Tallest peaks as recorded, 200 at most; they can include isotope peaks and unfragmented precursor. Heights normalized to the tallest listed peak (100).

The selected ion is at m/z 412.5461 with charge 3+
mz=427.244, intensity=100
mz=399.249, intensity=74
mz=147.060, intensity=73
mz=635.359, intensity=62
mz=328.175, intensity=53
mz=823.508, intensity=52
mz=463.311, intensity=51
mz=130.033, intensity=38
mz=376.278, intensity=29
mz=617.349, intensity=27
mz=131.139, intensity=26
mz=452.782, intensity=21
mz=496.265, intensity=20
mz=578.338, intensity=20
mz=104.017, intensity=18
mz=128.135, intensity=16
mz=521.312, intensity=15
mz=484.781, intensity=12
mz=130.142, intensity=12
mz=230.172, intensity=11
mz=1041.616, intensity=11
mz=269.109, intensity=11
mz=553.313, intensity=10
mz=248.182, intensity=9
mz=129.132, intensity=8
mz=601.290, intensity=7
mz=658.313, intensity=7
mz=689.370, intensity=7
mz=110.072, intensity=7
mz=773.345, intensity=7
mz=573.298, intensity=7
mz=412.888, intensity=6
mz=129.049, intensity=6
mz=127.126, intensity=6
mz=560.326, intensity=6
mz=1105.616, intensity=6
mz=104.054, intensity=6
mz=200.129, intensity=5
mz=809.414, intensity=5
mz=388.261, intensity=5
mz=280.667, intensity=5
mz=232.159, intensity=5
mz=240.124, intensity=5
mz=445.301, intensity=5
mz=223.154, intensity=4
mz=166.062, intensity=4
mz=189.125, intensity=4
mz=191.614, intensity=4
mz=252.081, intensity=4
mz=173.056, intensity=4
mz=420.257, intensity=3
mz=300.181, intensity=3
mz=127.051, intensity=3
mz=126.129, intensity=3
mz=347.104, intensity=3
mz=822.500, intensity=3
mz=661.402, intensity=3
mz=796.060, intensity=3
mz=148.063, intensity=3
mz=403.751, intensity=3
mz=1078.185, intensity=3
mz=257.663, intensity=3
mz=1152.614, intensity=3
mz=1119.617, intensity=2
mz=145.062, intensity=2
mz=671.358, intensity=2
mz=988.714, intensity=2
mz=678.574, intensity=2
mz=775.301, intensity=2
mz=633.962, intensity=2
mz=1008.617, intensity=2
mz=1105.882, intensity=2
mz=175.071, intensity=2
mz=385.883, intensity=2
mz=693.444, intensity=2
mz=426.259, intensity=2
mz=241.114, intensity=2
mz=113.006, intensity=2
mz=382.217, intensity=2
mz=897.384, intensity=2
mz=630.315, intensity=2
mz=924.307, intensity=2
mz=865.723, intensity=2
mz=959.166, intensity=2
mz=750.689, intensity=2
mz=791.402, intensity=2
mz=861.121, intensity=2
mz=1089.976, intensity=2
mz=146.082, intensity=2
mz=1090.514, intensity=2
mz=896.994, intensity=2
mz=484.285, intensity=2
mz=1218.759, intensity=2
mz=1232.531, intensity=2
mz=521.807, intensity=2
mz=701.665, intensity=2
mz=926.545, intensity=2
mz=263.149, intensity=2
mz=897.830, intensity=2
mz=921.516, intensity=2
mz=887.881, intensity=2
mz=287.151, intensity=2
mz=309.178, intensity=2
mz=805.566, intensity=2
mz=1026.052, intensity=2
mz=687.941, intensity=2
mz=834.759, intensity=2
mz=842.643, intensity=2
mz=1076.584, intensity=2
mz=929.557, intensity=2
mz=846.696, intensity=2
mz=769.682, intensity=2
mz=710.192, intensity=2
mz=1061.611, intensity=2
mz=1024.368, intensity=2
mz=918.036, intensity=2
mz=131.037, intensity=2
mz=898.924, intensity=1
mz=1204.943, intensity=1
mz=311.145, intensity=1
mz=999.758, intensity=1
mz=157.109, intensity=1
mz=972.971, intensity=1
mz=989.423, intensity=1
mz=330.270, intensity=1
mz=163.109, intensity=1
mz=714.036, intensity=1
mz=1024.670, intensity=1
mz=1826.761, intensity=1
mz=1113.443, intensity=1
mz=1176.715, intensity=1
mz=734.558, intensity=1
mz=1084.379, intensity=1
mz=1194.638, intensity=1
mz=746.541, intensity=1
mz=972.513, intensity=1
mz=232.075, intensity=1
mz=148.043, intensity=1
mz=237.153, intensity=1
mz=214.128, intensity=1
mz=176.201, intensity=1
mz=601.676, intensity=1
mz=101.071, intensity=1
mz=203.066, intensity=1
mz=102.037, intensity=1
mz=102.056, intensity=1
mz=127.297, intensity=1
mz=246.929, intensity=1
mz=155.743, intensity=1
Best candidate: RGNVC[+71.0371]GDSK[+229.1629] - highly likely, 90%
Mods: propionamide on C5 and a TMT 6/10/11-plex tag on K9
Share of listed intensity explained: 53%
Bonds covered: 7 of 8
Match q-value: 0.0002
Source protein: Elongation factor 1-alpha 2 (Eef1a2, P62631)
Organism: Mus musculus
Neutral mass: 1234.616 Da
Explained peaks: 427.244 b4, 399.249 a4, 635.359 y4, 328.175 b3, 463.311 y2, 376.278 y1, 617.349 y4-H2O, 131.139 reporter ion, 578.338 y3, 128.135 reporter ion, 130.142 reporter ion, 230.172 cleaved tag, 129.132 reporter ion, 601.290 b5, 658.313 b6, 773.345 b7, 573.298 a5, 127.126 reporter ion, 560.326 y3-H2O, 809.414 y5, 280.667 y3-H2O^2+, 232.159 y2^2+, 445.301 y2-H2O, 223.154 y2-H2O^2+, 173.056 internal-GD, 300.181 a3, 126.129 reporter ion, 347.104 internal-C[+71.0371]GD, 145.062 internal-GD-CO, 175.071 internal-DS-CO, 630.315 a6, 791.402 y5-H2O, 309.178 y4-H2O^2+, 311.145 b3-NH3, 232.075 internal-C[+71.0371]G, 214.128 b2, 203.066 internal-DS

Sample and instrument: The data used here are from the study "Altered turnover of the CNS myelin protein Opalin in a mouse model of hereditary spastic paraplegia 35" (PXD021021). The specimen is from Mus musculus. The peptides result from digestion with trypsin. Instrument = LTQ Orbitrap Velos. Charge deconvolution was applied to those fragments whose charge was readable.